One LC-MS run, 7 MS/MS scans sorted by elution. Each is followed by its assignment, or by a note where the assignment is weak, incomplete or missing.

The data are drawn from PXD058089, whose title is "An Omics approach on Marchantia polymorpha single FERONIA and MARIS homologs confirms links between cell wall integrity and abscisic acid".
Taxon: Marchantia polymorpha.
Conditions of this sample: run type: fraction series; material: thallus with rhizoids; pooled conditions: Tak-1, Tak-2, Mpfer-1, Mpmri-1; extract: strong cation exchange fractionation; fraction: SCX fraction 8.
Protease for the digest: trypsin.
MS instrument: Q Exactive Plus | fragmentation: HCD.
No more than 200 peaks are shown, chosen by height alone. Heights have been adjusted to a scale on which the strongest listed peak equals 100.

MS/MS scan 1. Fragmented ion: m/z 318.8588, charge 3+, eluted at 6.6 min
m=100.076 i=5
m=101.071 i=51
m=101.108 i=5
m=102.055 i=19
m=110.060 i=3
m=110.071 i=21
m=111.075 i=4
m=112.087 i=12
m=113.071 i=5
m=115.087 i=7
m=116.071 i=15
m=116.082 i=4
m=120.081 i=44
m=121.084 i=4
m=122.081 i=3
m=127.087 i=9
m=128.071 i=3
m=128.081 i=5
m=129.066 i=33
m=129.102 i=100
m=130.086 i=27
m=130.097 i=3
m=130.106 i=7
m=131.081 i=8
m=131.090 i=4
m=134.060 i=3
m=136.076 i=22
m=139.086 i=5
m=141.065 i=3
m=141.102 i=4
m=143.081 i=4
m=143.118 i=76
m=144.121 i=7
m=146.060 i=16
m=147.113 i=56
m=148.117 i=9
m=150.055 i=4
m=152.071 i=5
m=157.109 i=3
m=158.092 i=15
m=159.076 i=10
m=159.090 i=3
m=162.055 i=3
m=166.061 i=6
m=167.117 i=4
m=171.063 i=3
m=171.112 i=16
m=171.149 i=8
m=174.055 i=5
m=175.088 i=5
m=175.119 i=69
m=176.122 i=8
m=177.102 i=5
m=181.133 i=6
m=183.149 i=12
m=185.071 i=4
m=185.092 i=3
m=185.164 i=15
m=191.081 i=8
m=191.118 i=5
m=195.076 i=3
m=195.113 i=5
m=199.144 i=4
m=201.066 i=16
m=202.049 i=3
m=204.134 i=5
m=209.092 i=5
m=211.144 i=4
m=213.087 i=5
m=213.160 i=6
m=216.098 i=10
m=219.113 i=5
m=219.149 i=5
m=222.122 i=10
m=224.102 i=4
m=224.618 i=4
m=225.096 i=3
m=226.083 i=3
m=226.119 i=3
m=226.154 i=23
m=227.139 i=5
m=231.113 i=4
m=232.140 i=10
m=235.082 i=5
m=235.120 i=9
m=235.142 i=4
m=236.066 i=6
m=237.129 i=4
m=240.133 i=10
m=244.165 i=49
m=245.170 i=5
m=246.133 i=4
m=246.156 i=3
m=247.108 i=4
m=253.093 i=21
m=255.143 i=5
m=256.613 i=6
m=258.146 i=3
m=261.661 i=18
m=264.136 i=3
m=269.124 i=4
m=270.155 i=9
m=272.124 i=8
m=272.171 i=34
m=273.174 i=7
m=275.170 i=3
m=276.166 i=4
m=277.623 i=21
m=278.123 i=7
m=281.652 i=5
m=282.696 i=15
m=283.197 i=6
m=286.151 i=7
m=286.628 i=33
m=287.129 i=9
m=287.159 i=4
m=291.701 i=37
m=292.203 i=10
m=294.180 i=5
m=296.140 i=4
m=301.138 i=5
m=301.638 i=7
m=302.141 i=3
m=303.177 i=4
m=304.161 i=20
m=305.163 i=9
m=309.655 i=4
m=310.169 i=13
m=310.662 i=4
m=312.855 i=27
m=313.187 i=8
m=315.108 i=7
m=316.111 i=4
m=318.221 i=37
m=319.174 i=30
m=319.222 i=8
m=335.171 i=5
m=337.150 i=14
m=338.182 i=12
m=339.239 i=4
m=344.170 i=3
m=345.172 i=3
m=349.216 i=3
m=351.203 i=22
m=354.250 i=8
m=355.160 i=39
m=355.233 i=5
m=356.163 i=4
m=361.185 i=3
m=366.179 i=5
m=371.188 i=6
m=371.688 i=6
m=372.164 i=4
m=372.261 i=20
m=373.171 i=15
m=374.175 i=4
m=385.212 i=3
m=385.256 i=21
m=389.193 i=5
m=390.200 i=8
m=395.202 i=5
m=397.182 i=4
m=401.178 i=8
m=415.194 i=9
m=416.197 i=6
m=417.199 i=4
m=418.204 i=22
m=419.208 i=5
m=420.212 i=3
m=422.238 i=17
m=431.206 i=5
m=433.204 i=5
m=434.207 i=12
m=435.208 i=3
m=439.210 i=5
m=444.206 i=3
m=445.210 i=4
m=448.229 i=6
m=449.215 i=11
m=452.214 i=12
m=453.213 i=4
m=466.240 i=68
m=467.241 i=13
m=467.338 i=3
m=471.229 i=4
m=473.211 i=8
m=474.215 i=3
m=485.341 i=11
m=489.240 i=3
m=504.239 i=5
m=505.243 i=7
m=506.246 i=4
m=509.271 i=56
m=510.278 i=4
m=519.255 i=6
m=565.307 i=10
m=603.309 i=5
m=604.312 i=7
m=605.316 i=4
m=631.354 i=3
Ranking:
1. EKDPLKPK (fairly confident)
Modified residues: none; Monoisotopic mass: 953.5546 Da; Bonds covered: 6 of 7; Protein: HMG box domain-containing protein (AXG93_312s1070, A0A176W6I5); Stretches of unproven order: E1-K2
Peak identities:
147.113,y1
244.165,y2
372.261,y3
485.341,y4
291.701,y5(2+)
349.216,y6(2+)
258.146,b2
373.171,b3
129.102,y1-H2O
130.086,y1-NH3
226.154,y2-H2O
227.139,y2-NH3
354.250,y3-H2O
355.233,y3-NH3
240.133,b2-H2O
355.160,b3-H2O
452.214,b4-H2O
102.055,a1
345.172,a3
312.855,precursor-H2O(3+)
339.239,int. PLK
101.108,imm(K)
130.106,y1-H2O+i
148.117,y1+i
245.170,y2+i
292.203,y5(2+)+i
313.187,precursor-H2O(3+)+i
356.163,b3-H2O+i
374.175,b3+i
Probable second peptide in the scan: NPHVAEER, 3+, precursor 317.83. Ions: y1 175.119, y2 304.161, y3 433.204, b4 448.229, y4 504.239, y5 603.309

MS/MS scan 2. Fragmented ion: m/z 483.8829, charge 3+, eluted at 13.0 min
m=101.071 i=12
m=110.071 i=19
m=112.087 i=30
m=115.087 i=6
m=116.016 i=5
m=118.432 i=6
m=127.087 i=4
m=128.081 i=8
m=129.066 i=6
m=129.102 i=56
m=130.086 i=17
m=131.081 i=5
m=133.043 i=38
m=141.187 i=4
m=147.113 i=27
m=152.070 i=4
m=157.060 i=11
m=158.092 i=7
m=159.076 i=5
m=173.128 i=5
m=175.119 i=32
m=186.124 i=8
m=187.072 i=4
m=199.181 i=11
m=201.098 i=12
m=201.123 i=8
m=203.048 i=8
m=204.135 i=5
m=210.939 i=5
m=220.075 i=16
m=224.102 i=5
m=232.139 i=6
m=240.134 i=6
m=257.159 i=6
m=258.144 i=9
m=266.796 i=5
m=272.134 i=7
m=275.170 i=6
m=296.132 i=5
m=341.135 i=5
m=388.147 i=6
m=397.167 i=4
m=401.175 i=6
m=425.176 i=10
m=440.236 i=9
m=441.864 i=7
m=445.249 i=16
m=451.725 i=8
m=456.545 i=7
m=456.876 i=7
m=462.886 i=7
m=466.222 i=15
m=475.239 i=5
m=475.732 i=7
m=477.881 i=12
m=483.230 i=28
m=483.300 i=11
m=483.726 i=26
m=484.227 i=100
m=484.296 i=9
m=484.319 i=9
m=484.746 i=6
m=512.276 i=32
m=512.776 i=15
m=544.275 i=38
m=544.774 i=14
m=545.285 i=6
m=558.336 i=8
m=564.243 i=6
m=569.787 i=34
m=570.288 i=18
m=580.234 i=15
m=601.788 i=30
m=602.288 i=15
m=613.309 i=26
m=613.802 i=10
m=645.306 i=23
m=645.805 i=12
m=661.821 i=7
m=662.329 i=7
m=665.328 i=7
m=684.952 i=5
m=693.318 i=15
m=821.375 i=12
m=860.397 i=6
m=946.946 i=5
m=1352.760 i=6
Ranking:
1. C[Carbamidomethyl]SDARPGGGM[Oxidation]GGVGR (fairly confident)
Modified residues: carbamidomethylation on C1 and oxidation on M10; Monoisotopic mass: 1448.6249 Da; Bonds covered: 8 of 14; Stretches of unproven order: A4-R5, P6-G8, G9-M10, G11-V13
Peak identities:
175.119,y1
232.139,y2
445.249,y5
860.397,y10
544.275,y12(2+)
601.788,y13(2+)
645.306,y14(2+)
401.175,b8(2+)
158.092,y1-NH3
512.276,y12-CH4SO(2+)
569.787,y13-CH4SO(2+)
613.309,y14-CH4SO(2+)
133.043,a1
220.075,a2
477.881,precursor-H2O(3+)
112.087,imm(R-NH3)
512.776,y12-CH4SO(2+)+i
544.774,y12(2+)+i
570.288,y13-CH4SO(2+)+i
602.288,y13(2+)+i
645.805,y14(2+)+i

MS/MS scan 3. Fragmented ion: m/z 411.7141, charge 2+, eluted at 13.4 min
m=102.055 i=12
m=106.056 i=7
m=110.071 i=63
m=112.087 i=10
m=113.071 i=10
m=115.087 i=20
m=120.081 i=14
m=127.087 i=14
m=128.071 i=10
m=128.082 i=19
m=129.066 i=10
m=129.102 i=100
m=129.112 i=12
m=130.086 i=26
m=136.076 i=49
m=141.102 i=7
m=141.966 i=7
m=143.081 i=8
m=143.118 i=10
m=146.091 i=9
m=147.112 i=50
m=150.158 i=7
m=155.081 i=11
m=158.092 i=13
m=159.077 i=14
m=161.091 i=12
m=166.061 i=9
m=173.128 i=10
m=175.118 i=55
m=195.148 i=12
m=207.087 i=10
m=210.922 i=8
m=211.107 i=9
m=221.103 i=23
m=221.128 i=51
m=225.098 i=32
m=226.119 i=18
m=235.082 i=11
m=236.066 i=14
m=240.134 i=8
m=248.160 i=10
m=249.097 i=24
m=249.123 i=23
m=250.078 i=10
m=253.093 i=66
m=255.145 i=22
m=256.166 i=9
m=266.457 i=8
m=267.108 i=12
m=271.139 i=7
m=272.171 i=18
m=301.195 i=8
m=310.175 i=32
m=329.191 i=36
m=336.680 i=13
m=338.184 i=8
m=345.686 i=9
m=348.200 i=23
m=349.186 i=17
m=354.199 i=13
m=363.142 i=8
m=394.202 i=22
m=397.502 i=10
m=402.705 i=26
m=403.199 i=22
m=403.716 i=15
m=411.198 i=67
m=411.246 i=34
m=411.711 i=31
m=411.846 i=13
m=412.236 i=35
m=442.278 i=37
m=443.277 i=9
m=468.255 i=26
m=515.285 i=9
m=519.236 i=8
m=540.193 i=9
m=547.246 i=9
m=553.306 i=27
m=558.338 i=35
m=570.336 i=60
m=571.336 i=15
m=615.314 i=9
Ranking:
1. DHQGLPR (fairly confident)
Modified residues: none; Monoisotopic mass: 821.4144 Da; Bonds covered: 5 of 6; Stretches of unproven order: G4-L5
Peak identities:
175.118,y1
272.171,y2
442.278,y4
570.336,y5
354.199,y6(2+)
253.093,b2
158.092,y1-NH3
255.145,y2-NH3
553.306,y5-NH3
345.686,y6-NH3(2+)
235.082,b2-H2O
363.142,b3-H2O
225.098,a2
402.705,precursor-H2O(2+)
403.199,precursor-NH3(2+)
411.711,precursor(2+)
110.071,imm(H)
112.087,imm(R-NH3)
129.112,imm(R)
443.277,y4+i
571.336,y5+i

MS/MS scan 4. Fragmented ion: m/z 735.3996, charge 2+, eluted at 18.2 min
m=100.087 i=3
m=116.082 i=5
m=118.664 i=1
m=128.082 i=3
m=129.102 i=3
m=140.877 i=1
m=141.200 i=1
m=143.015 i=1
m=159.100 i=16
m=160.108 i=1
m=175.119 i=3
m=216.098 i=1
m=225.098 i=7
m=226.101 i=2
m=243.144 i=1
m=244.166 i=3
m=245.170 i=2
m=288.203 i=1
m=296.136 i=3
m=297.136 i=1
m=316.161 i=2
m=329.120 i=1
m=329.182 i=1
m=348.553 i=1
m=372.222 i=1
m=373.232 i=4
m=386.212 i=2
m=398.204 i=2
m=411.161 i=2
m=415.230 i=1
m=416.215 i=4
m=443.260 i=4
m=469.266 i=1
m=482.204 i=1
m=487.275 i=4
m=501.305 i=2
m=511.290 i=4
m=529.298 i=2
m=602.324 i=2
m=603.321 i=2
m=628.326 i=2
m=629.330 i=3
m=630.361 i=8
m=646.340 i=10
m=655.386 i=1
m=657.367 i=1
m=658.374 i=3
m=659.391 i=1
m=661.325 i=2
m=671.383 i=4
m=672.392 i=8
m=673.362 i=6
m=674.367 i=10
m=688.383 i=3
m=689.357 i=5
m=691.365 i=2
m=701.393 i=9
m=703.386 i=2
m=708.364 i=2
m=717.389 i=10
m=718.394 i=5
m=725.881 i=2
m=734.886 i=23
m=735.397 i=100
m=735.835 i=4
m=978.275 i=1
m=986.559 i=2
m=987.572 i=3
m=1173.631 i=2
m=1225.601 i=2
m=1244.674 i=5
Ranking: not identified

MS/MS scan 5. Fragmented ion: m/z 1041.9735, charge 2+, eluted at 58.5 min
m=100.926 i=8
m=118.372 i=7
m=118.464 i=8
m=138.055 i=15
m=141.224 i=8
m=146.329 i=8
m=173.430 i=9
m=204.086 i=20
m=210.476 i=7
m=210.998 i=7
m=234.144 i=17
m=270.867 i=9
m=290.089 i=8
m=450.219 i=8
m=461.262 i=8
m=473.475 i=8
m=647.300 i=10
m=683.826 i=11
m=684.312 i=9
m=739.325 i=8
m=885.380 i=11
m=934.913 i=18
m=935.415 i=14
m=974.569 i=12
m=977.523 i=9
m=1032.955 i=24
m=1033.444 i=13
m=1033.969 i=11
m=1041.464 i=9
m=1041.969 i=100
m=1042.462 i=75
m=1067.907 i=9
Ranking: not identified

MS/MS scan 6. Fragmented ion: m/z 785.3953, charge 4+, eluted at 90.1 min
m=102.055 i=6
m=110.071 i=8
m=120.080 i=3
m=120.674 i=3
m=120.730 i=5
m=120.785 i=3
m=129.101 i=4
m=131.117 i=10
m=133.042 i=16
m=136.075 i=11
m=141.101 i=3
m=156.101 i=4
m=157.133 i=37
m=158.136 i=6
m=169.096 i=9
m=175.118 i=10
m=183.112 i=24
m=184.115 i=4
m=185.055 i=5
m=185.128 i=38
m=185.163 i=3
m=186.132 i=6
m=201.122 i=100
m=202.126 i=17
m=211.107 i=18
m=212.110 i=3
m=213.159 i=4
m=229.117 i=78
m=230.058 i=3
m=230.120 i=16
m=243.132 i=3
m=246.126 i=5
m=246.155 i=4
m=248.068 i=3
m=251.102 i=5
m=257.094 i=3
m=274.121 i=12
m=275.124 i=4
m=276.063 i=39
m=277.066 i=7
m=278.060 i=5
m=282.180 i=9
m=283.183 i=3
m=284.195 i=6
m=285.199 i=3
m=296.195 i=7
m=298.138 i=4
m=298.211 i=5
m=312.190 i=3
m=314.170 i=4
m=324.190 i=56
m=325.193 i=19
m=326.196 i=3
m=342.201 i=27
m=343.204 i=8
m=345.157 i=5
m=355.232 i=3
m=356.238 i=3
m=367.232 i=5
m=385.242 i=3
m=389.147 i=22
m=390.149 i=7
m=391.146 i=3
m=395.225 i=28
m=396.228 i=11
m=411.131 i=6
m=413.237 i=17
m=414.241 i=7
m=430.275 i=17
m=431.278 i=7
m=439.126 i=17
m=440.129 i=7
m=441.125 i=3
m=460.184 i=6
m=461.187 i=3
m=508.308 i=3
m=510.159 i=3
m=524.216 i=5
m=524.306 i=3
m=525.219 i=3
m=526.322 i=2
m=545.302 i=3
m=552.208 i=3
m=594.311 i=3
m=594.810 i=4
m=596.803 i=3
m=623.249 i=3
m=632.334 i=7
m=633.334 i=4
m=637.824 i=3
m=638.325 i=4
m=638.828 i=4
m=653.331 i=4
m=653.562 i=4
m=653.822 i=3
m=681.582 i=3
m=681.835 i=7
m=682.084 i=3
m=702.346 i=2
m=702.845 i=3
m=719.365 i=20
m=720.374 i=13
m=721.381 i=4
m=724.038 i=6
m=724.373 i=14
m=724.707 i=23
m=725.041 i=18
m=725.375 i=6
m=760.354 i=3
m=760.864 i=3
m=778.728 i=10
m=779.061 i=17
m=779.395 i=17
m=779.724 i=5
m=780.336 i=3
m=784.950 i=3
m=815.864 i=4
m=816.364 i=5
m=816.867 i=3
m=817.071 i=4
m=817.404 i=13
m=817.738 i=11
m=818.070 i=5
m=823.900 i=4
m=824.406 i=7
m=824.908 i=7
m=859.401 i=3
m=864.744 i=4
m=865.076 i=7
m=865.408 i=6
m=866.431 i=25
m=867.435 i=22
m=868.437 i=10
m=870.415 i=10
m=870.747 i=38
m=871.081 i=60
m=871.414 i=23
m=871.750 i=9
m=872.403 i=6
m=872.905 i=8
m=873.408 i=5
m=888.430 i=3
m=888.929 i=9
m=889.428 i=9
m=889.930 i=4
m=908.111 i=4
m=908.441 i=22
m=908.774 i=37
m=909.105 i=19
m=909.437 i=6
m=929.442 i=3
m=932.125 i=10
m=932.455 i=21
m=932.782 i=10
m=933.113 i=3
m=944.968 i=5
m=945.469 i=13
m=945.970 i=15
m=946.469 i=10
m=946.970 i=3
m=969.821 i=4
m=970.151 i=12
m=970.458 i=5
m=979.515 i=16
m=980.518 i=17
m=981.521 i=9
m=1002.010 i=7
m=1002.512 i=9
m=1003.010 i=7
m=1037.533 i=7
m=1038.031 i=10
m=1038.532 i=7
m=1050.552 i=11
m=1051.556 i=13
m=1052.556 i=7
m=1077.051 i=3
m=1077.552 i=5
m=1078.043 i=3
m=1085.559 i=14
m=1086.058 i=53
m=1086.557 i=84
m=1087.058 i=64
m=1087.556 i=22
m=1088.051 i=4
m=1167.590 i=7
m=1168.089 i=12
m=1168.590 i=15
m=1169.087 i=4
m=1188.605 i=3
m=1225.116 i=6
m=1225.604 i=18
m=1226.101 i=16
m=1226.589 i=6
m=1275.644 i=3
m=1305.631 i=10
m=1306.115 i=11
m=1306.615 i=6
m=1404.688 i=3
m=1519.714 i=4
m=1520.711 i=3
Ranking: no confident match

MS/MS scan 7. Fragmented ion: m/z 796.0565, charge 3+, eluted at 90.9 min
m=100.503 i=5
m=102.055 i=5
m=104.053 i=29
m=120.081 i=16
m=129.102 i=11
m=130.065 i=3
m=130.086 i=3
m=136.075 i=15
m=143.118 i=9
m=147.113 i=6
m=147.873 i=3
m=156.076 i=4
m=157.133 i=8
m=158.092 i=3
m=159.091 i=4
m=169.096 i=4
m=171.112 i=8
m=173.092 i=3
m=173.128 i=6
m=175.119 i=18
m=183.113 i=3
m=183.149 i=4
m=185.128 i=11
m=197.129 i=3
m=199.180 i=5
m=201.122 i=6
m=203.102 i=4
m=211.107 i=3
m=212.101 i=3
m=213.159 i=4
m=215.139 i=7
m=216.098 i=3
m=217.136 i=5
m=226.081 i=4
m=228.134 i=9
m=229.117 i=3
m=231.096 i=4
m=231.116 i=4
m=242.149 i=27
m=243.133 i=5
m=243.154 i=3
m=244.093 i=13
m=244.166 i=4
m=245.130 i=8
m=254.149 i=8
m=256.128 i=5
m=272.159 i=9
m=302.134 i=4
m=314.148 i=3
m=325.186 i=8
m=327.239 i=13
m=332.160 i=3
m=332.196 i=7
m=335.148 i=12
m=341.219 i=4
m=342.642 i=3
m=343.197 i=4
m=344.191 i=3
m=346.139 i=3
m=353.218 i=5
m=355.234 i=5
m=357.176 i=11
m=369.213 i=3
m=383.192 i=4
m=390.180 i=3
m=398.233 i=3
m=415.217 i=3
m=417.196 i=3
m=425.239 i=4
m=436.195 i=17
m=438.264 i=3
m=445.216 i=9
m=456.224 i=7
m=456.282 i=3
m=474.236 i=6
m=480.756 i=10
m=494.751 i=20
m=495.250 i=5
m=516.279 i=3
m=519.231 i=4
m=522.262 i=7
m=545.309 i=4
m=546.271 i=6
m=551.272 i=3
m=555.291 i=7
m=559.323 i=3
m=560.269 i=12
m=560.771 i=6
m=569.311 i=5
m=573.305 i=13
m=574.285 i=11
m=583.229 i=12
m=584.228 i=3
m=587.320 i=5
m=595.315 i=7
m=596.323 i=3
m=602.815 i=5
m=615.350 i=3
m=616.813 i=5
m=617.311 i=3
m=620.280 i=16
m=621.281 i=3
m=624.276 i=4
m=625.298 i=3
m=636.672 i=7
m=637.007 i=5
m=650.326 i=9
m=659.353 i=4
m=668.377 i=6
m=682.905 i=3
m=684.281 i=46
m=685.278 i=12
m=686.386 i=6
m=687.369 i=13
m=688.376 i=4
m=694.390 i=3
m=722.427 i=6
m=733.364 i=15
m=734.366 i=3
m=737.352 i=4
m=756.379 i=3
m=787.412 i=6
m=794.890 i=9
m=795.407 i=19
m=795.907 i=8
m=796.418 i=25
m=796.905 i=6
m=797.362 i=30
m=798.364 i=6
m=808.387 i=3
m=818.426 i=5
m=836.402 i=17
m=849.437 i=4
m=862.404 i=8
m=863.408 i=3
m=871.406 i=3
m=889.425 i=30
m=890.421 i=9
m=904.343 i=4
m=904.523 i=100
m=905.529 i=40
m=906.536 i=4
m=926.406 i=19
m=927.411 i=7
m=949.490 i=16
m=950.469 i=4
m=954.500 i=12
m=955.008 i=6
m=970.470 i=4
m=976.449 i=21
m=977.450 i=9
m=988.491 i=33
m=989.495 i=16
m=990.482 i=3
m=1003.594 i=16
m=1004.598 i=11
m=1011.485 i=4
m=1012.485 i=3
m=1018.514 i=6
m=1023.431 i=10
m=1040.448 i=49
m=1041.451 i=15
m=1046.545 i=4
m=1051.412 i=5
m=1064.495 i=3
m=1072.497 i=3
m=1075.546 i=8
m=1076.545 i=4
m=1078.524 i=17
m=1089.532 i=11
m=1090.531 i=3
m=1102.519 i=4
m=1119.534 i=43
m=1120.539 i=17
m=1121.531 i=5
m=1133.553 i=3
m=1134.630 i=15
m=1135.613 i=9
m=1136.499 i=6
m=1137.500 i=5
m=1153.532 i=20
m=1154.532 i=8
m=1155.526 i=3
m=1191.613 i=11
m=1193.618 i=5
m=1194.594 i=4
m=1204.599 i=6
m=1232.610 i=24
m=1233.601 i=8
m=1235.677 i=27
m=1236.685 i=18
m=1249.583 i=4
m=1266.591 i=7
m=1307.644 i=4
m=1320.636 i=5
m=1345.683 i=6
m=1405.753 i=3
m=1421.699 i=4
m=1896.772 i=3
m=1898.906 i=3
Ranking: none found
A peptide near this m/z would explain some peaks: VATELELWQEAFR, 2+, precursor 796.41. Ions: b2 171.112, y1 175.119, b3 272.159, y5 650.326, y6 836.402, y7 949.490, y8 1078.524, y9 1191.613, y11 1421.699